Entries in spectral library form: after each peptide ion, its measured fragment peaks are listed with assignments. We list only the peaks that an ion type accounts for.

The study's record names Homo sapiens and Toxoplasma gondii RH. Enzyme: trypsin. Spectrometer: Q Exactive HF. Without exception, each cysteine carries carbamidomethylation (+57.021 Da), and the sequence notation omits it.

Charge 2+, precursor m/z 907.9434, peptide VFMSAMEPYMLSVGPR
120.081 3 (immonium F)
136.076 2 (immonium Y)
175.120 3 (y1)
219.150 2 (a2)
247.144 3 (b2)
272.172 5 (y2)
628.380 3 (y6)
1019.538 100 (y9)
1130.561 6 (y10-H2O)
1148.575 38 (y10)
1279.618 40 (y11)
1350.647 18 (y12)
1437.688 20 (y13)
1568.738 20 (y14)
How sure: 0.90

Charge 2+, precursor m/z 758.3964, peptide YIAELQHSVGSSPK
136.076 7 (immonium Y)
244.166 10 (y2)
249.160 20 (a2)
277.155 11 (b2)
348.193 7 (b3)
475.252 11 (y5)
477.234 9 (b4)
574.324 13 (y6)
620.320 20 (y12++)
661.353 31 (y7)
676.861 8 (y13++)
749.874 14 (parent-NH3++)
780.405 13 (y8-H2O)
855.433 6 (b7)
909.448 32 (y9-NH3)
926.472 34 (y9)
1039.554 41 (y10)
1168.596 27 (y11)
1221.618 14 (y12-H2O)
1239.637 100 (y12)
How sure: 0.99